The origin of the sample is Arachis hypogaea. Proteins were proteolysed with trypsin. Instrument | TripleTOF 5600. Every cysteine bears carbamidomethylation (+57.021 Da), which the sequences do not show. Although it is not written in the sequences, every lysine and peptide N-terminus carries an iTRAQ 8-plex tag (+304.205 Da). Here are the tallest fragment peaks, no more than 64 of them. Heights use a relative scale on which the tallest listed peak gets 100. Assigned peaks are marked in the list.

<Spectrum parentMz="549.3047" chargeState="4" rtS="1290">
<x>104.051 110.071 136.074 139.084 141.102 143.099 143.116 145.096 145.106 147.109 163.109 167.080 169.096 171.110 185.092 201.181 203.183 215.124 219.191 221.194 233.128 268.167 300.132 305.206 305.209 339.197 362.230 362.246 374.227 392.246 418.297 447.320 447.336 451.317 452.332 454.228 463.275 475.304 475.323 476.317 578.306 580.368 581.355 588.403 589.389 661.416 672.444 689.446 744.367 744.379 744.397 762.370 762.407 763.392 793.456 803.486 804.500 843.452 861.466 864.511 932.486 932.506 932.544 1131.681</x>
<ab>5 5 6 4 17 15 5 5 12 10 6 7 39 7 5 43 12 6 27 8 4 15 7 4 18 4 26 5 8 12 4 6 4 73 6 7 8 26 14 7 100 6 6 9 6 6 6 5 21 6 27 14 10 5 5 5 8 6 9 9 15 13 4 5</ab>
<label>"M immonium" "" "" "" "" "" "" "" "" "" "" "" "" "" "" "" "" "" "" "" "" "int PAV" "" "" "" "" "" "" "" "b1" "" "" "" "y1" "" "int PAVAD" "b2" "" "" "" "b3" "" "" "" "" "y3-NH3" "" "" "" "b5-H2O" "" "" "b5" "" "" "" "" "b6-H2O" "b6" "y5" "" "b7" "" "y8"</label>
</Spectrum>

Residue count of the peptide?
It has 16 residues.

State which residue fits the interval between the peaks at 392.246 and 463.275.
The observed gap, 71.029, agrees with the residue mass of alanine (A), 71.037.

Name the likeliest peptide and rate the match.
SADPSVAMPAVADQVK 99%

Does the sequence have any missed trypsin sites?
No missed sites.

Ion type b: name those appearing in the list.
b1, b2, b3, b5, b6 and b7.